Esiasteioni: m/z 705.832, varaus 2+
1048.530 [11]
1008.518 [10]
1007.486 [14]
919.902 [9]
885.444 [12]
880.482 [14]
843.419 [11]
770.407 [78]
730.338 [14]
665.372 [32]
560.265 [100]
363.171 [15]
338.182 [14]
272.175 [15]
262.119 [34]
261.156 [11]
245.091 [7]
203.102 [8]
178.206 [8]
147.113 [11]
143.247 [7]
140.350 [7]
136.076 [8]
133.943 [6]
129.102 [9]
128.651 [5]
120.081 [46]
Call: FNTYDPLPSDNK
Probability correct: 99%
Lower-ranked matches: none found
Calculated monoisotopic mass: 1409.6463 Da
Explained intensity: 64%
Bonds covered: 7 of 11
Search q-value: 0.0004
Measured neutral mass: 1409.649 Da
Ions assigned:
1048.530 [11] [n/a]
1008.518 [10] [n/a]
1007.486 [14] [n/a]
919.902 [9] [n/a]
885.444 [12] [y8]
880.482 [14] [n/a]
843.419 [11] [n/a]
770.407 [78] [y7]
730.338 [14] [n/a]
665.372 [32] [n/a]
560.265 [100] [y5]
363.171 [15] [b3]
338.182 [14] [n/a]
272.175 [15] [n/a]
262.119 [34] [b2]
261.156 [11] [y2]
245.091 [7] [b2-NH3]
203.102 [8] [n/a]
178.206 [8] [n/a]
147.113 [11] [y1]
143.247 [7] [n/a]
140.350 [7] [n/a]
136.076 [8] [immonium Y]
133.943 [6] [n/a]
129.102 [9] [y1-H2O]
128.651 [5] [n/a]
120.081 [46] [immonium F]

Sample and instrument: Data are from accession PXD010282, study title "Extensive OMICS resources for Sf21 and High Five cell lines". Species in the dataset: Spodoptera frugiperda and Trichoplusia ni. Experimental condition: strain: High Five; material: cells; extract: tryptic peptides, high pH reversed-phase prefractionated; method: MaxQuant Andromeda peak list, HCD FTMS. Protease used: trypsin. Where isotope peaks gave a fragment's charge, it was converted to its singly charged m/z.